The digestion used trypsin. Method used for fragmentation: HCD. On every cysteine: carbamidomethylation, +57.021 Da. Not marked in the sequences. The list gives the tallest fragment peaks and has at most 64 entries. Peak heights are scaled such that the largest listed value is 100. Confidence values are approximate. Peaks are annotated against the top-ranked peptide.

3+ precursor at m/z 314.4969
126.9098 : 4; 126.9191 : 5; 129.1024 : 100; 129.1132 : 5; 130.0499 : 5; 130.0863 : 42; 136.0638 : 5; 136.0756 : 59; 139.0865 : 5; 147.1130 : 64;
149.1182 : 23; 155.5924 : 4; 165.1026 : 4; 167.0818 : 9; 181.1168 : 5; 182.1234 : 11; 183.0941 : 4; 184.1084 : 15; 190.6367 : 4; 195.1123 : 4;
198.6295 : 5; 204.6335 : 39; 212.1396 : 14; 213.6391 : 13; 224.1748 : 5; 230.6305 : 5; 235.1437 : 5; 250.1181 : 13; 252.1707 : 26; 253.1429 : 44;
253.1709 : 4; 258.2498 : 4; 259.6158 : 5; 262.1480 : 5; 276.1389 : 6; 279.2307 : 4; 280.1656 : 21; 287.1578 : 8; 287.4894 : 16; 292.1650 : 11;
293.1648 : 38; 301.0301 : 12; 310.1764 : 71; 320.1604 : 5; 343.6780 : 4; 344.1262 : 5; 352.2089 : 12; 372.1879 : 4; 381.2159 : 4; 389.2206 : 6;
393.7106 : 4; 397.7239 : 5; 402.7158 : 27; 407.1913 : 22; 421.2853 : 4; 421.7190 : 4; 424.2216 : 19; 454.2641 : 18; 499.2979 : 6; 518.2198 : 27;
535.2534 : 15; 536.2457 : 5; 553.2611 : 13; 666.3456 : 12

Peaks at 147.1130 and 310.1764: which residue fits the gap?
The gap comes to 163.0634. The residue that fits is tyrosine (Y), residue mass 163.0633.

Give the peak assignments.
147.1130 [y1], 310.1764 [y2], 155.5924 [y2++], 424.2216 [y3], 553.2611 [y4], 666.3456 [y5], 397.7239 [y6++], 276.1389 [b2], 389.2206 [b3], 195.1123 [b3++], 129.1024 [y1-H2O], 130.0863 [y1-NH3], 292.1650 [y2-H2O], 407.1913 [y3-NH3], 535.2534 [y4-H2O], 212.1396 [b2-CH4SO], 454.2641 [b4-CH4SO], 293.1648 [precursor-CH4SO+++], 136.0756 [immonium Y]

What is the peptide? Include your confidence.
M(ox)KIENYK
Estimated probability: 0.99

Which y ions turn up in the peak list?
y1, y2, y3, y4, y5 and y6.

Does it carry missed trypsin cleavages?
Yes, 1: after K2.